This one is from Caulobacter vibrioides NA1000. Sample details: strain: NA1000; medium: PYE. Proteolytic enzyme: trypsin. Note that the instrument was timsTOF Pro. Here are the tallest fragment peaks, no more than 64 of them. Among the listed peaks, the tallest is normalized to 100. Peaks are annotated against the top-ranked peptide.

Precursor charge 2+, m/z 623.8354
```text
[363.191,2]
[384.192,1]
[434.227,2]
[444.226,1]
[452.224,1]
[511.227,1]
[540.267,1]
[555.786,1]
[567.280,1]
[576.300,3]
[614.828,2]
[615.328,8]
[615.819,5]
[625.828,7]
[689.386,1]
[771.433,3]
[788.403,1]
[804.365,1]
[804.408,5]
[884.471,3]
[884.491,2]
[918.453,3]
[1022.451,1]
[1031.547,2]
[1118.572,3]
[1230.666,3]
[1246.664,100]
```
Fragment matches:
* 363.191 = y3
* 434.227 = y4
* 576.300 = y6
* 689.386 = y7
* 804.408 = y8
* 918.453 = y9
* 1031.547 = y10
* 1118.572 = y11
* 884.491 = b9
* 614.828 = prec-H2O 2+
* 615.328 = prec-NH3 2+
* 1246.664 = prec
Candidates, best first:
* KSINDIAAATDK - firm
Monoisotopic mass: 1245.6565 Da
Mass error: -0.2 ppm
Intensity explained: 80%
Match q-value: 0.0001
Source protein: Chemoreceptor McpA (mcpA, Q00986)
Neutral mass: 1245.656 Da
Order not fixed by the main ion series: T10-K12